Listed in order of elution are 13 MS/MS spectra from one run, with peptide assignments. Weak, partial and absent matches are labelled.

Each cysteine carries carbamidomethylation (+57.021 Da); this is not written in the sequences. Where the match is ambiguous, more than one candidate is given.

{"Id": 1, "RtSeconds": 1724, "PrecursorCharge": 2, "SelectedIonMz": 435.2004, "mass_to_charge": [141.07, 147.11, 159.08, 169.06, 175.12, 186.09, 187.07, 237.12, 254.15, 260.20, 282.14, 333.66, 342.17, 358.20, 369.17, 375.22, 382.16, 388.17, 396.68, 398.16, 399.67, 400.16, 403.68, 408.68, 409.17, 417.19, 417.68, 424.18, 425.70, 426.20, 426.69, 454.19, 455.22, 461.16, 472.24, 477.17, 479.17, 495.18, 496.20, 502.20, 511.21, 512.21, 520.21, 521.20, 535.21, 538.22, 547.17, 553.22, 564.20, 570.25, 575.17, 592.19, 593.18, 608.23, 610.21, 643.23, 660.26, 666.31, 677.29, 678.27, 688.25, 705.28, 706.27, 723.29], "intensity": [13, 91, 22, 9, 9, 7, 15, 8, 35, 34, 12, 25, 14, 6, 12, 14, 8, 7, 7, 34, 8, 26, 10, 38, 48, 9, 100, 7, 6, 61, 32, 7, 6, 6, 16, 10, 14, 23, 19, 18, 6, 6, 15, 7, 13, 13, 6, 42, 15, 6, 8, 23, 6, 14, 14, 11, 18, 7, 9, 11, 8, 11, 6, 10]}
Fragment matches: no assignments
Top candidate: unidentified
Neutral mass: 868.386 Da

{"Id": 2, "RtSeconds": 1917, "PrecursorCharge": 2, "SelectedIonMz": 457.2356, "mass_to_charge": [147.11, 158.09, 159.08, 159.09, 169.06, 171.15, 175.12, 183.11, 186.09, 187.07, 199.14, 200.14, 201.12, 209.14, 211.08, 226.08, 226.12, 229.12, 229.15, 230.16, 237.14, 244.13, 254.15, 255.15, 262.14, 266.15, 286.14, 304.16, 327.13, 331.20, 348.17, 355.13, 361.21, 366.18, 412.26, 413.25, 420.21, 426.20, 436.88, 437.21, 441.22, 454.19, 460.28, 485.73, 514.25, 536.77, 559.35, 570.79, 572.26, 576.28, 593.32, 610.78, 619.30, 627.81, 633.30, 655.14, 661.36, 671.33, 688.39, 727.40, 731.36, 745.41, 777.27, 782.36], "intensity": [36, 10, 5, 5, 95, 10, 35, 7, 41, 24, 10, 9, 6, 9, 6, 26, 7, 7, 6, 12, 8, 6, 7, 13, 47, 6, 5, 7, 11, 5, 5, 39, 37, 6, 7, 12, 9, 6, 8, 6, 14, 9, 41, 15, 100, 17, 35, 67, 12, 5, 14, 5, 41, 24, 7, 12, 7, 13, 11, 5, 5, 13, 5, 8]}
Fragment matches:
* 147.11 = y1
* 169.06 = b2
* 226.08 = b3
* 244.13 = y2-H2O
* 262.14 = y2
* 286.14 = GEV internal
* 327.13 = a4
* 355.13 = b4
* 361.21 = y3
* 426.20 = a5
* 454.19 = b5
* 460.28 = y4
* 559.35 = y5
* 688.39 = y6
* 727.40 = y7-H2O
* 745.41 = y7
Top candidate: AN[-17.0265]GEVVVDK (leaning)
Neutral mass: 912.457 Da

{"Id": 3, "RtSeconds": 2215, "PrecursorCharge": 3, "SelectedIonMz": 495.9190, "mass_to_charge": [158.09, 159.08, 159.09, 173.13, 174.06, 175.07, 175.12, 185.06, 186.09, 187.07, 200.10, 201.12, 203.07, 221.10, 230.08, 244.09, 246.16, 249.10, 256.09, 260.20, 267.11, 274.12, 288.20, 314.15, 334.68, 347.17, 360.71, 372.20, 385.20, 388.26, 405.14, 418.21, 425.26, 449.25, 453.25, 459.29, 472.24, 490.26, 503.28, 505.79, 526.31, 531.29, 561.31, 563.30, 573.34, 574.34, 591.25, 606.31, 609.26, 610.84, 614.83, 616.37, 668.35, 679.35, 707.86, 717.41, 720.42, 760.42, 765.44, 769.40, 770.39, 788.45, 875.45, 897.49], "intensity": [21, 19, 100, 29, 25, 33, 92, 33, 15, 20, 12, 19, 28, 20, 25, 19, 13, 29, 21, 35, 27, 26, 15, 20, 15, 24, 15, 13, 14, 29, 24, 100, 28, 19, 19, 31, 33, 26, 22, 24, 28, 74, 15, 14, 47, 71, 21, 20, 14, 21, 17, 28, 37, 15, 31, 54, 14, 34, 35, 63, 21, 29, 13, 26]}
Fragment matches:
* 158.09 = y1-NH3
* 159.09 = imm. W
* 175.12 = y1
* 244.09 = AGD internal
* 334.68 = y6 2+
* 347.17 = y3
* 385.20 = y7 2+
* 405.14 = GEW[+31.9898] internal
* 418.21 = y4
* 449.25 = y8 2+
* 472.24 = y12 3+
* 505.79 = y9 2+
* 531.29 = y5
* 561.31 = W[+31.9898]LKT internal
* 606.31 = y10-NH3 2+
* 614.83 = y10 2+
* 668.35 = y6
* 679.35 = y11 2+
* 707.86 = y12 2+
* 769.40 = y7
* 897.49 = y8
Top candidate: AGEW[+31.9898]LKTHLAGDR (fairly confident)
Mods: dioxidation on W4
Source protein: Cytochrome b6-f complex iron-sulfur subunit, chloroplastic (petC, P49728)
Protein positions: 92-104
Taxon: Chlamydomonas reinhardtii
Neutral mass: 1484.735 Da
Order not fixed by the main ion series: G11-D12

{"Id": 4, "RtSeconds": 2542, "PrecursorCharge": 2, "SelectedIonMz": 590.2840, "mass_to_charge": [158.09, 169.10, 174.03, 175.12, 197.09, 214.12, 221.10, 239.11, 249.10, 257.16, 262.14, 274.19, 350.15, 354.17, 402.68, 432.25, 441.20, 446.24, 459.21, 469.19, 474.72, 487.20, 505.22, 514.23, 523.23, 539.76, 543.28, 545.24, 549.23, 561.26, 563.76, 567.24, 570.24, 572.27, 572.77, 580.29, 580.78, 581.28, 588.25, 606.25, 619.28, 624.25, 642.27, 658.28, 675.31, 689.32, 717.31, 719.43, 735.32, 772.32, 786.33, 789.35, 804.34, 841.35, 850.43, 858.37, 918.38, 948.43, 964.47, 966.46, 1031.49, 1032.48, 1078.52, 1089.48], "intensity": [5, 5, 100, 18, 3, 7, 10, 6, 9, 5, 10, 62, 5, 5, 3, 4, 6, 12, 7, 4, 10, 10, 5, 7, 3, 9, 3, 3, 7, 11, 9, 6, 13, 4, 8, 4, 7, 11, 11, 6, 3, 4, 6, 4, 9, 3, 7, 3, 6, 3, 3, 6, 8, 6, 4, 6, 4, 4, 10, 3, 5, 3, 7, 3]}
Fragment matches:
* 197.09 = b2-NH3
* 214.12 = b2
* 262.14 = y2
* 432.25 = y4
* 474.72 = y10-H2O 2+
* 567.24 = y5-H2O
* 581.28 = parent-H2O 2+
* 624.25 = y6-H2O
* 642.27 = y6
* 948.43 = y10-H2O
Top candidate: VNGGPLGEGLDK plus an aluminium ion in place of three protons (+23.958 Da), site not determined (tentative)
Neutral mass: 1178.553 Da

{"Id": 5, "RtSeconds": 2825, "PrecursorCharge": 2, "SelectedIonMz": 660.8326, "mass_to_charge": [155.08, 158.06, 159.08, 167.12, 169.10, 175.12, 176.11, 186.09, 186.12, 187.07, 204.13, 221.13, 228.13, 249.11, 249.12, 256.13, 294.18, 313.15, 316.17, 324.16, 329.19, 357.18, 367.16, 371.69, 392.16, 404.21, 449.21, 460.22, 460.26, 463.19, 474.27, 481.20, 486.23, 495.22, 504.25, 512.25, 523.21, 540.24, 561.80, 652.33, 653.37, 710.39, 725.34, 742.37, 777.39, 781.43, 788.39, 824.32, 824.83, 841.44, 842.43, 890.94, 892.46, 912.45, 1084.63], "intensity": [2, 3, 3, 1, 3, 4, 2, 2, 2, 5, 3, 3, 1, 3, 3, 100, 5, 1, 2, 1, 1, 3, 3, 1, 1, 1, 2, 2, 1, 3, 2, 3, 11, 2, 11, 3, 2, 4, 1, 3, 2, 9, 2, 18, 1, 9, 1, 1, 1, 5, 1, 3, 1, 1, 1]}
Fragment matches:
* 294.18 = y2
* 512.25 = a5
* 523.21 = b5-NH3
* 540.24 = b5
* 652.33 = parent-NH3 2+
* 653.37 = y5
* 710.39 = y6
* 781.43 = y7
* 892.46 = y8
Top candidate: KENGE[-18.0106]AGPYVFK (doubtful) / KE[-18.0106]NGEAGPYVFK (doubtful)
Neutral mass: 1319.651 Da

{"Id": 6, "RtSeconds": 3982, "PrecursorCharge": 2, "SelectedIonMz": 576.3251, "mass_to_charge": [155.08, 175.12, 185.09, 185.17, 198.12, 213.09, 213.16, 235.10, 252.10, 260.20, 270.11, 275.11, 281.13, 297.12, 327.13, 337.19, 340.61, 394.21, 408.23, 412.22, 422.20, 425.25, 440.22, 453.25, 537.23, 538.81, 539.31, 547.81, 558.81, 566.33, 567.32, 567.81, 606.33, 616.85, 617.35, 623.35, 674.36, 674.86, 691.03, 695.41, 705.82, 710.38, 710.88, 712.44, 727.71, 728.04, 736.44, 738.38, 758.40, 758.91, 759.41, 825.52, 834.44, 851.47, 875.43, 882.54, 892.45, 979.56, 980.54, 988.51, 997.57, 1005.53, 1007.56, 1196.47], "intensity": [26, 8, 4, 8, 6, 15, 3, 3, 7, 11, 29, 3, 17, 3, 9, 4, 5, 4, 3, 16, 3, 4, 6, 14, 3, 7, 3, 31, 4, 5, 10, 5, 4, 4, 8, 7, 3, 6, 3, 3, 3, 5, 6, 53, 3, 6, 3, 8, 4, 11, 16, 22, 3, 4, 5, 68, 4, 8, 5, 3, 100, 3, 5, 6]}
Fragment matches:
* 155.08 = b2
* 252.10 = b3
* 260.20 = y2
* 394.21 = a5
* 422.20 = b5
* 537.23 = b6
* 538.81 = y10-H2O 2+
* 539.31 = y10-NH3 2+
* 547.81 = y10 2+
* 567.32 = parent-H2O 2+
* 567.81 = parent-NH3 2+
* 712.44 = y6-H2O
* 825.52 = y7-H2O
* 875.43 = b9-NH3
* 882.54 = y8-H2O
* 892.45 = b9
* 979.56 = y9-H2O
* 980.54 = y9-NH3
* 988.51 = b10-NH3
* 997.57 = y9
* 1005.53 = b10
Top candidate: GPN[-17.0265]GLDLNKLK (tentative) / GPNGLDLN[-17.0265]KLK (doubtful)
Neutral mass: 1150.636 Da

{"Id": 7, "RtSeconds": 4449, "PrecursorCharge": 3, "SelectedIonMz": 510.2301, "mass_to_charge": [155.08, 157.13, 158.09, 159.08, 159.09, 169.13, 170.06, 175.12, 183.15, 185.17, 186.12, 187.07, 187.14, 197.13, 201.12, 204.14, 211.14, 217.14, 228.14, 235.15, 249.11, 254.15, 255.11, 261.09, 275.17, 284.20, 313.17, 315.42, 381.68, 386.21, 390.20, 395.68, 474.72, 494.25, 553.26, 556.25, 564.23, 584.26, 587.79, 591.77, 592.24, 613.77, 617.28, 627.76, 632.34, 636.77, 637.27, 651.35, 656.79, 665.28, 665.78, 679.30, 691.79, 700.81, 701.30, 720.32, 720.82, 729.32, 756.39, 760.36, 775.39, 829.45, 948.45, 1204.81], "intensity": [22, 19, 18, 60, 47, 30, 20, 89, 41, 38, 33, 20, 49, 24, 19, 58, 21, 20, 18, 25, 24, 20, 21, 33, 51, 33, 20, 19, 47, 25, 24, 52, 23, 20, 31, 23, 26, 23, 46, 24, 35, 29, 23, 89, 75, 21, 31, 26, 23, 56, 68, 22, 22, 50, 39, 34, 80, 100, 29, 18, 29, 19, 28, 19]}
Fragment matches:
* 159.09 = imm. W
* 186.12 = y2-H2O
* 204.14 = y2
* 275.17 = y3
* 390.20 = y4
* 553.26 = y5
* 656.79 = y11-NH3 2+
* 700.81 = y12 2+
* 720.32 = y13-H2O 2+
* 720.82 = y13-NH3 2+
* 729.32 = y13 2+
Top candidate: AGALNVPEWYDAGK with a calcium ion in place of two protons (+37.947 Da) (unlocalised) (fairly confident)
Source protein: Chlorophyll a-b binding protein, chloroplastic (LhcI-4, Q75VY7)
Protein positions: 96-109
Taxon: Chlamydomonas reinhardtii
Neutral mass: 1527.668 Da

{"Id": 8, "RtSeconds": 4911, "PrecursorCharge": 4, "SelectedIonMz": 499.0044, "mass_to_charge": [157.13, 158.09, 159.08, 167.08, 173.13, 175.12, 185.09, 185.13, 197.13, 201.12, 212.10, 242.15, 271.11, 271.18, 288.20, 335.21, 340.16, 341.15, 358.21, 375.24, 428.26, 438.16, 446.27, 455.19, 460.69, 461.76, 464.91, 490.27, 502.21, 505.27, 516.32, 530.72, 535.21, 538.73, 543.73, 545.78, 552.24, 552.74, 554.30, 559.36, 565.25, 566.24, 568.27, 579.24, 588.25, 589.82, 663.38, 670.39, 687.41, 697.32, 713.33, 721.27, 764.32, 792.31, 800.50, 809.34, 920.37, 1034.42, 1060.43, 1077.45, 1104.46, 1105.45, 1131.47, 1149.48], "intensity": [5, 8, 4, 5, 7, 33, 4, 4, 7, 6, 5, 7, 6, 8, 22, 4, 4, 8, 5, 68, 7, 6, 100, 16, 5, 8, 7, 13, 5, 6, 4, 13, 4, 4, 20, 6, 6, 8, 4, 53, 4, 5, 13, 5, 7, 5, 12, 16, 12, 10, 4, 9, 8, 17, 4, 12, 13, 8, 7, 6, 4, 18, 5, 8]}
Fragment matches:
* 157.13 = AL-CO internal
* 158.09 = y1-NH3
* 159.08 = AS internal
* 173.13 = SL-CO internal
* 175.12 = y1
* 185.13 = AL internal
* 201.12 = SL internal
* 212.10 = b2
* 242.15 = LQ internal
* 271.18 = y2-NH3
* 288.20 = y2
* 335.21 = y6-H2O 2+
* 340.16 = b3
* 341.15 = PQD internal
* 358.21 = y3-NH3
* 375.24 = y3
* 428.26 = y4-H2O
* 438.16 = b4-NH3
* 446.27 = y4
* 455.19 = b4
* 559.36 = y5
* 568.27 = b5
* 670.39 = y6-NH3
* 687.41 = y6
* 721.27 = b6
* 764.32 = a7
* 792.31 = b7
* 800.50 = y7
* 920.37 = b8
* 1104.46 = b10-H2O
Top candidate: NPQDIEAQTTALQIASLR with an aluminium ion in place of three protons (+23.958 Da); the site is not settled (fairly confident)
Neutral mass: 1991.988 Da

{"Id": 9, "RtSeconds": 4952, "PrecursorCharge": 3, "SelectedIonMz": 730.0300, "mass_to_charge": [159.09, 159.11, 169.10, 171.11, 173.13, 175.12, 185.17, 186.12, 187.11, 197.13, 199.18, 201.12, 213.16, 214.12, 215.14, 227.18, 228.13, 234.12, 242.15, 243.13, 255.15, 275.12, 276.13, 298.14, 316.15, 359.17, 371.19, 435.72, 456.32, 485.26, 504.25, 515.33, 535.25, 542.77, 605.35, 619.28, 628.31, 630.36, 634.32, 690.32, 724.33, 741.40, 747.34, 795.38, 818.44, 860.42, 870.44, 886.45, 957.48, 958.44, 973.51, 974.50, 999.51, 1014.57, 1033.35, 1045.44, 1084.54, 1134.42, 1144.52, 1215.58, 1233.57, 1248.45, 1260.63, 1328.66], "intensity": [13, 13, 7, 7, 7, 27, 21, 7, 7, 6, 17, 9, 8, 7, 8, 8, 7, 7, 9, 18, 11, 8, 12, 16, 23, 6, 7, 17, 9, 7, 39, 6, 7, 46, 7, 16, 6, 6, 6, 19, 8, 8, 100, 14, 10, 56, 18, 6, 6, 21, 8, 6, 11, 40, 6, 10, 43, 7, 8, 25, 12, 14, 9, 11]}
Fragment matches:
* 169.10 = PA internal
* 171.11 = IG internal
* 175.12 = y1
* 186.12 = GK internal
* 197.13 = TL-H2O internal
* 199.18 = II-CO internal
* 215.14 = TL internal
* 227.18 = II internal
* 242.15 = IGA internal
* 243.13 = LE internal
* 359.17 = b3
* 435.72 = b8 2+
* 485.26 = b9 2+
* 504.25 = y5
* 542.77 = b10 2+
* 619.28 = y6
* 628.31 = b6
* 690.32 = y7
* 741.40 = b7
* 747.34 = y8
* 860.42 = y9
* 870.44 = b8
* 973.51 = y10
* 999.51 = y20-NH3 2+
* 1084.54 = b10
* 1215.58 = b11
* 1328.66 = b12
Top candidate: [+26.0157]-M[+15.9949]GKPATLEVDMIIGADGANSR (tentative)
Neutral mass: 2187.068 Da

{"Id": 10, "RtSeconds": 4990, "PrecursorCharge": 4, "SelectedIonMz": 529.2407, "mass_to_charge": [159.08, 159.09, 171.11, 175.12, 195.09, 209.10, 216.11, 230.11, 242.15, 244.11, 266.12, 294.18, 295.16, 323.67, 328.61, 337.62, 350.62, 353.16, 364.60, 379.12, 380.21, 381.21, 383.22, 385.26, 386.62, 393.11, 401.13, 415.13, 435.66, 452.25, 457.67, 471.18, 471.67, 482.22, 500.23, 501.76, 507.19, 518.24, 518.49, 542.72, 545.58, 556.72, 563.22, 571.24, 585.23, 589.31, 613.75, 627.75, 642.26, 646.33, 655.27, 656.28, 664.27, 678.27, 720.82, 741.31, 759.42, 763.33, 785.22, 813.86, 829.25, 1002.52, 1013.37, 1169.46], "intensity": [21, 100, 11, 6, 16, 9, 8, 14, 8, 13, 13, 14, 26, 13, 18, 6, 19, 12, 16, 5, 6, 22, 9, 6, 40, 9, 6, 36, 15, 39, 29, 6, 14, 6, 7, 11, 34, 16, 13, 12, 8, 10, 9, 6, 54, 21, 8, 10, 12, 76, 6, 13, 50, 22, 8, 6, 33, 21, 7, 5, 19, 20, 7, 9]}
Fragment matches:
* 159.08 = b2
* 159.09 = imm. W
* 171.11 = GI internal
* 195.09 = GH internal
* 209.10 = HA internal
* 216.11 = y6 3+
* 230.11 = b3
* 242.15 = GIA internal
* 244.11 = GW internal
* 266.12 = GHA internal
* 294.18 = y2
* 295.16 = y5 2+
* 323.67 = y6 2+
* 353.16 = GHAS internal
* 380.21 = y7 2+
* 381.21 = y3
* 452.25 = y4
* 501.76 = y9 2+
* 589.31 = y5
* 646.33 = y6
* 759.42 = y7
* 829.25 = b9
* 1002.52 = y9
* 1013.37 = b11
* 1169.46 = b13
Top candidate: TGAMNSGDGIAVGWLGHASFK, carrying a calcium ion in place of two protons (+37.947 Da) at an undetermined site (fairly confident)
Source protein: Photosystem II CP47 reaction center protein (psbB, P37255)
Protein positions: 327-347
Taxon: Chlamydomonas reinhardtii
Neutral mass: 2112.934 Da

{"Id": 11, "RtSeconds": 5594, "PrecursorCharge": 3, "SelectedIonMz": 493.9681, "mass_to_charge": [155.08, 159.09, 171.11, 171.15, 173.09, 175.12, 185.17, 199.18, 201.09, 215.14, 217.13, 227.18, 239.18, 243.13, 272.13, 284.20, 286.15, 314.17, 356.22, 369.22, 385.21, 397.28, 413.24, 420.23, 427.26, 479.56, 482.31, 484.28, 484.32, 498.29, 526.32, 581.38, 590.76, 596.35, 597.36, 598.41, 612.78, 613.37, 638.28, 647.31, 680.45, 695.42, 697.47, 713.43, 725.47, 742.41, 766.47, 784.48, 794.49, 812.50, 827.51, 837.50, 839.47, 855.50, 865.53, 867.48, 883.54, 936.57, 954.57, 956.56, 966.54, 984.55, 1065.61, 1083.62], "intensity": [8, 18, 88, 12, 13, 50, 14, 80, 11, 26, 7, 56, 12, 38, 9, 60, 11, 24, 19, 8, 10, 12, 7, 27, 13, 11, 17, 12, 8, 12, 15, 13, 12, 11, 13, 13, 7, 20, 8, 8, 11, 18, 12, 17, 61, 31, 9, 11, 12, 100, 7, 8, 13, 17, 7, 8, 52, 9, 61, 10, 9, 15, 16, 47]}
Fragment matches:
* 171.11 = b2
* 173.09 = EA-CO internal
* 175.12 = y1
* 199.18 = LL-CO internal
* 201.09 = EA internal
* 215.14 = LE-CO internal
* 227.18 = LL internal
* 243.13 = LE internal
* 272.13 = EAA internal
* 284.20 = b3
* 286.15 = y2
* 314.17 = LEA internal
* 356.22 = LLE internal
* 385.21 = LEAA internal
* 397.28 = b4
* 427.26 = LLEA internal
* 526.32 = b5
* 597.36 = b6
* 725.47 = y6
* 794.49 = y7-H2O
* 812.50 = y7
* 936.57 = y9-H2O
* 954.57 = y9
* 1065.61 = y10-H2O
* 1083.62 = y10
Top candidate: AVLLEAASKVVLE[-18.0106]R (fairly confident)
Mods: dehydration on E13
Source protein: NAD(P)-binding domain-containing protein (CHLRE_06g269050v5, A0A2K3DN68)
Protein positions: 424-437
Taxon: Chlamydomonas reinhardtii
Neutral mass: 1478.882 Da
Order not fixed by the main ion series: A1-V2, K9-L12

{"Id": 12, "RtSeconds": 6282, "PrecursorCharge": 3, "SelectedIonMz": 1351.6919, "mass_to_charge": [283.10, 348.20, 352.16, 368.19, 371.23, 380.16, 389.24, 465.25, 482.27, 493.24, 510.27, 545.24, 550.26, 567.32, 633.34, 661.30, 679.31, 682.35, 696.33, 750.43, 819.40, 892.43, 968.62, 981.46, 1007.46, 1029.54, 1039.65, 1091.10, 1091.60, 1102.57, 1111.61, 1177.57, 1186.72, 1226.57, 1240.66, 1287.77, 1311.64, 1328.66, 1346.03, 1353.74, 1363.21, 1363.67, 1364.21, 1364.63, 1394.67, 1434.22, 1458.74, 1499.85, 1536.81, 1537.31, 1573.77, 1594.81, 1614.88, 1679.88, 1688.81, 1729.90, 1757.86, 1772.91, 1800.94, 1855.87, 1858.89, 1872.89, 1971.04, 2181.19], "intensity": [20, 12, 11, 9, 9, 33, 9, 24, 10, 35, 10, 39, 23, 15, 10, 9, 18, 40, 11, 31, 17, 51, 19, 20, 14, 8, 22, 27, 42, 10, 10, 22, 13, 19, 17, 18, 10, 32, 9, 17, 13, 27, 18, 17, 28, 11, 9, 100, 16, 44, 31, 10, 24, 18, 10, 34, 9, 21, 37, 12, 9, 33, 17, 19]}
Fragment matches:
* 283.10 = b4-NH3
* 348.20 = PLH internal
* 371.23 = y3-H2O
* 380.16 = b5-NH3
* 389.24 = y3
* 482.27 = a6
* 493.24 = b6-NH3
* 510.27 = b6
* 545.24 = PGGAFD internal
* 550.26 = b7-NH3
* 567.32 = PLGEGL internal
* 679.31 = b8-NH3
* 696.33 = b8
* 750.43 = y13 2+
* 968.62 = y8
* 981.46 = b11
* 1039.65 = y9
* 1091.10 = y20 2+
* 1091.60 = y20 2+ isotope
* 1186.72 = y10
* 1287.77 = y11
* 1311.64 = b14-NH3
* 1328.66 = b14
* 1346.03 = parent-NH3 3+
* 1363.21 = y26 2+
* 1499.85 = y13
* 1536.81 = y29 2+
* 1537.31 = y29 2+ isotope
* 1614.88 = y14
* 1729.90 = y15
* 1757.86 = b19
* 1800.94 = y16
* 1855.87 = b20-NH3
* 1872.89 = b20
* 1971.04 = y18
* 2181.19 = y20
Top candidate: ANGGPLGEGLDPLHPGGAFDPLGLADDPDTFAE[-18.0106]LKVKEIK (doubtful)
Neutral mass: 4052.054 Da

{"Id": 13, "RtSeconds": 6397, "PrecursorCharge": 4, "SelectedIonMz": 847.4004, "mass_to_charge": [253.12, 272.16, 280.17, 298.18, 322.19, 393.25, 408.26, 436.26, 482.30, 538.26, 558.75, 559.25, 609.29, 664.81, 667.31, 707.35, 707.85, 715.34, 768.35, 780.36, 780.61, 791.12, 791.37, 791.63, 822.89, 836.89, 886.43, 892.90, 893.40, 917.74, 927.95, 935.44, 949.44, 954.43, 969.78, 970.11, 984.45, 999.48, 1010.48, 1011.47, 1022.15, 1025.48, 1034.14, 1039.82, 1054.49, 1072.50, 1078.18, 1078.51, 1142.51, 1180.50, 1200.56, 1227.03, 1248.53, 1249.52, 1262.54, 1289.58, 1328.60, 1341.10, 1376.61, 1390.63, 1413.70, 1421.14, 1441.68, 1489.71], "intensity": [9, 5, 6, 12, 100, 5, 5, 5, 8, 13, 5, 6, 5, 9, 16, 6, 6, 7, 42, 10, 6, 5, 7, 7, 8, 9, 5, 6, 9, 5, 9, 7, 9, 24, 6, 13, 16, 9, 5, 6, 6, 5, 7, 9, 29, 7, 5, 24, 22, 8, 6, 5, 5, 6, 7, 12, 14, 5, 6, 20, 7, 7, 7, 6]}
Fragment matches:
* 272.16 = SLA internal
* 280.17 = PLS-H2O internal
* 298.18 = PLS internal
* 322.19 = y2
* 408.26 = a5
* 436.26 = b5
* 482.30 = PLSLA internal
* 538.26 = y4
* 667.31 = y5
* 768.35 = y6
* 791.12 = y28 4+
* 791.37 = y28 4+ isotope
* 892.90 = b18 2+
* 893.40 = b18 2+ isotope
* 917.74 = y24 3+
* 949.44 = b19 2+
* 954.43 = y7
* 984.45 = y26 3+
* 1022.15 = y27 3+
* 1054.49 = y28 3+
* 1078.18 = y29 3+
* 1142.51 = y9
* 1248.53 = y21 2+
* 1289.58 = y10
* 1390.63 = y11
* 1489.71 = y12
Top candidate: GPAPLSLALAHCDVAESGLVTFSTWTETDFR with a potassium ion in place of a proton (+37.956 Da); the site is not settled (fairly confident)
Source protein: Cytochrome b6-f complex iron-sulfur subunit, chloroplastic (petC, P49728)
Protein positions: 168-198
Taxon: Chlamydomonas reinhardtii
Neutral mass: 3385.572 Da

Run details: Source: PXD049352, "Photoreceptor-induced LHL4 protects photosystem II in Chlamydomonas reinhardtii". Sampled organism(s): Chlamydomonas reinhardtii. Proteolysis was carried out with trypsin. The mass spectrometer was Orbitrap Exploris 480.